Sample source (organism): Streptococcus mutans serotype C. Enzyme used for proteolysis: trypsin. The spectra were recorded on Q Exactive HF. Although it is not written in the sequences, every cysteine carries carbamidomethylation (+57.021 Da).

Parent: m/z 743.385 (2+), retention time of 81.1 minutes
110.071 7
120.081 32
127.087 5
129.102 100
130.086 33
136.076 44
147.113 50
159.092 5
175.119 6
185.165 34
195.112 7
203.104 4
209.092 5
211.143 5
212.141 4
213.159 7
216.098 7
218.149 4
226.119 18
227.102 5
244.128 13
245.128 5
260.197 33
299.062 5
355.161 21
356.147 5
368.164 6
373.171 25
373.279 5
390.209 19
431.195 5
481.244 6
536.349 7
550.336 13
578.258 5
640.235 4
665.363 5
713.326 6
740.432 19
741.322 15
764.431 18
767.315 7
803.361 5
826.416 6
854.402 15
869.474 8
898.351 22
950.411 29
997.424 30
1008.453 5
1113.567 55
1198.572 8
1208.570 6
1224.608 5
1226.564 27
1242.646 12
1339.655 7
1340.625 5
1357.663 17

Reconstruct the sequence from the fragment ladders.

At charge 2+, a precursor m/z of 743.385 gives a neutral mass of 1484.755 Da.

y fragments, read from the C-terminus, starting with one water and one proton (19.018):
y1 147.113: +128.095 = K
y2 260.197: +113.084 = L/I
y3 373.279: +113.082 = L/I
y4 536.349: +163.070 = Y
y6 740.432: +204.083 = tentatively F + G, order unknown
y7 869.474: +129.042 = E
y(n) 1242.646: +373.172 = an unassigned stretch
y(n) 1357.663: +115.017 = D
Remainder from the last y ion to MH+: 128.10 = K

b-ion ladder, read starting at the N-terminus, from a single proton (1.007):
b2 244.128: +243.121 = tentatively D + K, or G + W, or R + S, order unknown
b3 373.171: +129.043 = E
b(n) 803.361: +430.190 = an unassigned stretch
b(n) 1226.564: +423.203 = an unassigned stretch
b(n) 1339.655: +113.091 = L/I
Step from the last b ion to MH+ less water: 128.10 = K

Across the two ladders, b 373.171 to the complement of y 869.474: 244.12 = tentatively F + P, or L/I + M, order unknown
Across the two ladders, b 803.361 to the complement of y 740.432: 57.02 = G
Across the two ladders, b 803.361 to the complement of y 536.349: 147.06 = F

Result: KDE[244.12 Da]EGFYLLK, incomplete where a mass is shown. L is written for L/I.

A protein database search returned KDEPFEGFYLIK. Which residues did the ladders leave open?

Gap 244.12 -> PF (244.121)
The peptide's calculated mass is 1484.755 Da.

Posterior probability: 99%
Annotation: y1+ = 147.113; y2+ = 260.197; y3+ = 373.279; y4+ = 536.349; y6+ = 740.432; y7+ = 869.474; y10+ = 1242.646; y11+ = 1357.663; b2+ = 244.128; b3+ = 373.171; b7+ = 803.361; b10+ = 1226.564; b11+ = 1339.655; y1-H2O+ = 129.102; y1-NH3+ = 130.086; y11-NH3+ = 1340.625; b2-H2O+ = 226.119; b2-NH3+ = 227.102; b3-H2O+ = 355.161; b3-NH3+ = 356.147; b10-H2O+ = 1208.570; a10+ = 1198.572; int(PF) = 245.128; int(PFEG) = 431.195; int(GFYL) = 481.244; int(PFEGF) = 578.258; int(PFEGFY) = 741.322; imm. F = 120.081; imm. Y = 136.076